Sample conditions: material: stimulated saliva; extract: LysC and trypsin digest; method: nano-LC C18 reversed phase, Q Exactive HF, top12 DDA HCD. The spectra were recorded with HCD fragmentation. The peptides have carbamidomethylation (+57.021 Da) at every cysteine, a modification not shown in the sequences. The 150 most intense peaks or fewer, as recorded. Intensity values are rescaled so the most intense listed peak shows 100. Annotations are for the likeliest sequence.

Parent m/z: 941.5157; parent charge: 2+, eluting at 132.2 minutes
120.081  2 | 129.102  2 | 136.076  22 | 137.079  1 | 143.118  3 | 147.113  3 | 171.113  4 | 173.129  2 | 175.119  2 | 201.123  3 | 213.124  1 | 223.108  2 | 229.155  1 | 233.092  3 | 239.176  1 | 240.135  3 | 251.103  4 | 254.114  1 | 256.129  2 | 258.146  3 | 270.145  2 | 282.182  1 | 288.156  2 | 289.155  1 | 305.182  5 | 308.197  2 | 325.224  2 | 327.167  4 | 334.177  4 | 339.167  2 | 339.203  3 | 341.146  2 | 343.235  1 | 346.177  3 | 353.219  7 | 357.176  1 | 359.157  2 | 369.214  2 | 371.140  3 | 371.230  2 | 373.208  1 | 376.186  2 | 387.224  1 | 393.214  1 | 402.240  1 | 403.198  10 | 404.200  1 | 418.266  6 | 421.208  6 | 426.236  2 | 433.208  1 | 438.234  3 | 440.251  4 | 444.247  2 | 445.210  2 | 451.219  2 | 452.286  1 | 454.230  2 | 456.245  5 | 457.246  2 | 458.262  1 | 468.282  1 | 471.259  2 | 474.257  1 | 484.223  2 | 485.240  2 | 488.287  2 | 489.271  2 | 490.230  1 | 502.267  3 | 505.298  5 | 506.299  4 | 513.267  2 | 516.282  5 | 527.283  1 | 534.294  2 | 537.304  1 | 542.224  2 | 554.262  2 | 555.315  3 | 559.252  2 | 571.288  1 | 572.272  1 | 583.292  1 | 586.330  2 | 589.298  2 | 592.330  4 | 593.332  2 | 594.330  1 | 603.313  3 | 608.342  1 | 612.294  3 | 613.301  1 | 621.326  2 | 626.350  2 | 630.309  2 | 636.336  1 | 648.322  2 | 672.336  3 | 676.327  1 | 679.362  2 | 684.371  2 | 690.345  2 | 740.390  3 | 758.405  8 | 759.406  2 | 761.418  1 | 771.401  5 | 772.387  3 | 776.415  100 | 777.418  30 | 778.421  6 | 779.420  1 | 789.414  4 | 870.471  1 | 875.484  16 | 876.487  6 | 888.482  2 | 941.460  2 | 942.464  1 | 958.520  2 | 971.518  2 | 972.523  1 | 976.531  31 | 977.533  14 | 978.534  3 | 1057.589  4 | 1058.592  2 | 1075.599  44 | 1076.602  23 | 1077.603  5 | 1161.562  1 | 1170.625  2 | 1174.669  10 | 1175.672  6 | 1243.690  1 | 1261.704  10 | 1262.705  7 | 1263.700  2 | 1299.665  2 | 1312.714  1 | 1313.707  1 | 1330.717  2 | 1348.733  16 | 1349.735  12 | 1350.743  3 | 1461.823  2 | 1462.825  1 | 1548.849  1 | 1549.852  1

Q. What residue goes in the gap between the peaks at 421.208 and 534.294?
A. Subtraction gives 113.086, which matches the residue mass of leucine or isoleucine (L/I) (113.084).

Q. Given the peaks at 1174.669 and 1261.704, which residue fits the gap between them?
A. The gap equals 87.035 and corresponds to serine (S), which has a residue mass of 87.032.

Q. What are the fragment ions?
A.
* 147.113 = y1 +K
* 305.182 = y3 +GT
* 418.266 = y4 +L
* 505.298 = y5 +S
* 592.330 = y6 +S
* 679.362 = y7 +S
* 776.415 = y8 +P
* 875.484 = y9 +V
* 976.531 = y10 +T
* 1075.599 = y11 +V
* 1174.669 = y12 +V
* 1261.704 = y13 +S
* 1348.733 = y14 +S
* 1461.823 = y15 +L
* 1548.849 = y16 +S
* 171.113 = b2 +GL
* 334.177 = b3 +Y
* 421.208 = b4 +S
* 534.294 = b5 +L
* 621.326 = b6 +S
* 129.102 = y1-H2O
* 288.156 = y3-NH3
* 758.405 = y8-H2O
* 958.520 = y10-H2O
* 1057.589 = y11-H2O
* 1243.690 = y13-H2O
* 1330.717 = y14-H2O
* 403.198 = b4-H2O
* 516.282 = b5-H2O
* 603.313 = b6-H2O
* 690.345 = b7-H2O
* 789.414 = b8-H2O
* 888.482 = b9-H2O
* 143.118 = a2
* 393.214 = a4
* 506.299 = a5
* 593.332 = a6
* 173.129 = internal-SL-CO
* 201.123 = internal-SL
* 223.108 = internal-YS-CO
* 233.092 = internal-YS-H2O
* 240.135 = internal-SLG-H2O
* 251.103 = internal-YS
* 258.146 = internal-SLG
* 359.157 = internal-PSSS
* 373.208 = internal-SSVV
* 387.224 = internal-LSSV
* 451.219 = internal-YSLS
* 136.076 = imm(Y)
* 137.079 = imm(Y) M+1
* 404.200 = b4-H2O M+1
* 594.330 = a6 M+1
* 759.406 = y8-H2O M+1
* 777.418 = y8 M+1
* 778.421 = y8 M+2
* 779.420 = y8 M+3
* 876.487 = y9 M+1
* 977.533 = y10 M+1
* 978.534 = y10 M+2
* 1058.592 = y11-H2O M+1
* 1076.602 = y11 M+1
* 1077.603 = y11 M+2
* 1175.672 = y12 M+1
* 1262.705 = y13 M+1
* 1263.700 = y13 M+2
* 1349.735 = y14 M+1
* 1350.743 = y14 M+2
* 1462.825 = y15 M+1
* 1549.852 = y16 M+1

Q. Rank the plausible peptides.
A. GLYSLSSVVTVPSSSLGTK 0.99

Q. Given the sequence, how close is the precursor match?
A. By calculation the m/z is 941.5120, which means an error of +3.9 ppm.